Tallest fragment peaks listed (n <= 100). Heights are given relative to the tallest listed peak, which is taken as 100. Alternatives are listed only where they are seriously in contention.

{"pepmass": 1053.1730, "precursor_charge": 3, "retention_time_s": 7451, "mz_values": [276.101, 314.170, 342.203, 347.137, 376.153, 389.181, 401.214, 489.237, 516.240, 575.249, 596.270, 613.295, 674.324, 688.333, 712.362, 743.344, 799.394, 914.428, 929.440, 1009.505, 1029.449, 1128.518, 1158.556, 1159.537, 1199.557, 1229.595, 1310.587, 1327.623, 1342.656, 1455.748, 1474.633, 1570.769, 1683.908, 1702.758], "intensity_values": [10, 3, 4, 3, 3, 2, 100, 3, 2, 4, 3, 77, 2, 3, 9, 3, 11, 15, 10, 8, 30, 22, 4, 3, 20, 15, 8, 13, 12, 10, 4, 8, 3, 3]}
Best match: ALEGDEKWTQAILDLM(+15.99)QAVDDSVPDPER, high
Modified residues: oxidation on M16; Molecular formula: C135H213N35O50S; Calculated monoisotopic mass: 3156.4921 Da; Error: +1.6 ppm; Matched intensity: 94%; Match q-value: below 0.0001; Protein match: Elongation factor Tu (tuf, A0ACD4B3X4); Neutral mass: 3156.497 Da
Assigned peaks: internal M(+15.99)Q 276.101, b3 314.170, internal ILD 342.203, internal M(+15.99)QA 347.137, internal DLM(+15.99) 376.153, y3 401.214, internal LDLM(+15.99) 489.237, y4 516.240, y5-NH3 596.270, y5 613.295, y6 712.362, b7 743.344, y7 799.394, y8 914.428, b8 929.440, y9 1029.449, y10 1128.518, b10 1158.556, y11 1199.557, b11 1229.595, y12-NH3 1310.587, y12 1327.623, b12 1342.656, b13 1455.748, y13 1474.633, b14 1570.769, y15 1702.758

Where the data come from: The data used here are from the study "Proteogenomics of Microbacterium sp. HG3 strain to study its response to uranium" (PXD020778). Sample origin: Microbacterium sp. Recorded for this sample: strain: HG3. Enzymatic digestion was performed using trypsin. Spectrometer: Q Exactive HF.